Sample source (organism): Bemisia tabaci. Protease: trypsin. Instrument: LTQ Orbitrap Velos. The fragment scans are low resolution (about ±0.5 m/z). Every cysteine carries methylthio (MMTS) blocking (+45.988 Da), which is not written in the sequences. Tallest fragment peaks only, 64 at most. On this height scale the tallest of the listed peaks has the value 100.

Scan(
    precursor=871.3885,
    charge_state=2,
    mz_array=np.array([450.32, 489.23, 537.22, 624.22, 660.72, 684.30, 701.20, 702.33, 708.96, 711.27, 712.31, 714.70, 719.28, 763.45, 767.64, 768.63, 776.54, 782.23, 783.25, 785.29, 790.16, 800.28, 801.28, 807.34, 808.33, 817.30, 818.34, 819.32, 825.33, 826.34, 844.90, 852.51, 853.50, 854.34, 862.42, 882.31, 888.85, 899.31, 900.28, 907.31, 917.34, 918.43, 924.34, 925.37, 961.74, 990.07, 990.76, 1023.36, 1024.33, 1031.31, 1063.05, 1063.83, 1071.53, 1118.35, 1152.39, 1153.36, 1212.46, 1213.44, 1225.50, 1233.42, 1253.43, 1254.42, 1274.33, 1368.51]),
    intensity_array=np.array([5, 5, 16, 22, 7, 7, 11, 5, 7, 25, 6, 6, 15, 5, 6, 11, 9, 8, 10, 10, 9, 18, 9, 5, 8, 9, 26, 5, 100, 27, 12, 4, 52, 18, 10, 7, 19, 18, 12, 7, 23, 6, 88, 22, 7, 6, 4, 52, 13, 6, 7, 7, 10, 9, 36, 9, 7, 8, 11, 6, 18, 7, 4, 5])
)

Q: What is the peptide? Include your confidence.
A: ATSNDTEVVNSSSSTSR (very strong, 99%)

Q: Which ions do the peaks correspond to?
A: b5 (489.23) | y5 (537.22) | y6 (624.22) | b7-H2O (701.20) | y7 (711.27) | y7 isotope (712.31) | b7 (719.28) | y15++ (785.29) | b8-H2O (800.28) | y8-H2O (807.34) | y8-NH3 (808.33) | b8 (818.34) | b8 isotope (819.32) | y8 (825.33) | y8 isotope (826.34) | prec-H2O++ (862.42) | b9-H2O (899.31) | y9-NH3 (907.31) | b9 (917.34) | b9 isotope (918.43) | y9 (924.34) | y9 isotope (925.37) | y10 (1023.36) | y10 isotope (1024.33) | b10 (1031.31) | b11 (1118.35) | y11 (1152.39) | y11 isotope (1153.36) | y12 (1253.43) | y12 isotope (1254.42) | y13 (1368.51)